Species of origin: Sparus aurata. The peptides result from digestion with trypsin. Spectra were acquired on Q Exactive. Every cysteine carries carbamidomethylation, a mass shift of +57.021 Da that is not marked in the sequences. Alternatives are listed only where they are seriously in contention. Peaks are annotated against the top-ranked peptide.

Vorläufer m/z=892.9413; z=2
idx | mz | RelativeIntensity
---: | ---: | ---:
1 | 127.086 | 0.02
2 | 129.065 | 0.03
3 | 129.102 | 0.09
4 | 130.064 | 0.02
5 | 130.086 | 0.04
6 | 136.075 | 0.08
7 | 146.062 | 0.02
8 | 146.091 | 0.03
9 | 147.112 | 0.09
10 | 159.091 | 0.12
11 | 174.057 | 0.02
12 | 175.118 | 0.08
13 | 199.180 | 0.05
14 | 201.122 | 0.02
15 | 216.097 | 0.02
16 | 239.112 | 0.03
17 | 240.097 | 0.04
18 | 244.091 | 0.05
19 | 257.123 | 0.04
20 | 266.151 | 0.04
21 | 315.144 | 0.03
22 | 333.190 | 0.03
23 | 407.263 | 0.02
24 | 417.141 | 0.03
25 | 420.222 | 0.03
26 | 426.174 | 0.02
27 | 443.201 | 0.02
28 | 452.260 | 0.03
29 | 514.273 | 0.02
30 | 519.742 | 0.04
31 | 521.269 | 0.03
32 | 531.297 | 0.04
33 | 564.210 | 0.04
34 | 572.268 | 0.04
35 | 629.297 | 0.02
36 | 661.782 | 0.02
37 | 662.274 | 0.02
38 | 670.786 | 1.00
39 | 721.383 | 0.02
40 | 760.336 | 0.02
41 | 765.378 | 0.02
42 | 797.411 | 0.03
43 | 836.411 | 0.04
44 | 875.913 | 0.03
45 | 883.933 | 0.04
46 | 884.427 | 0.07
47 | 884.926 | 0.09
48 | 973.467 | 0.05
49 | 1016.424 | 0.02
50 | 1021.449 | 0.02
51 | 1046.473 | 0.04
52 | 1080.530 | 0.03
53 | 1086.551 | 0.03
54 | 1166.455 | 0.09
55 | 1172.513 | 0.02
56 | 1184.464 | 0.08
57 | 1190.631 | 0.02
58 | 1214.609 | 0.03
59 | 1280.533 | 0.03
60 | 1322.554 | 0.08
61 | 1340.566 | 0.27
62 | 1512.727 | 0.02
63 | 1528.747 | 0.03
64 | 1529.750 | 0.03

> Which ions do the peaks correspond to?
147.112: y1 +K, 333.190: y2 +W, 420.222: y3 +S, 521.269: y4 +T, 721.383: y6 +SL, 836.411: y7 +D, 973.467: y8 +H, 1086.551: y9 +L, 1214.609: y10 +Q, 1528.747: y12 +WQ, 257.123: b2 +QQ, 443.201: b3 +W, 129.102: y1-H2O, 130.086: y1-NH3, 239.112: b2-H2O, 240.097: b2-NH3, 426.174: b3-NH3, 1046.473: b8-H2O, 883.933: prec-H2O++, 884.427: prec-NH3++, 159.091: W immonium, 884.926: prec-NH3++ iso1, 1529.750: y12 iso1

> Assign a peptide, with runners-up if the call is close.
QQWQQLHDSLTSWK
Confidence: very strong, 99%

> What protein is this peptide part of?
Eukaryotic translation initiation factor 3 subunit M (EIF3M, A0A671VKU3), residues 345 to 358.

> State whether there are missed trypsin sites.
Zero missed sites.

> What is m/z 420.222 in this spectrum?
m/z 420.222 represents y3, namely the last 3 residues (SWK), charge 1+.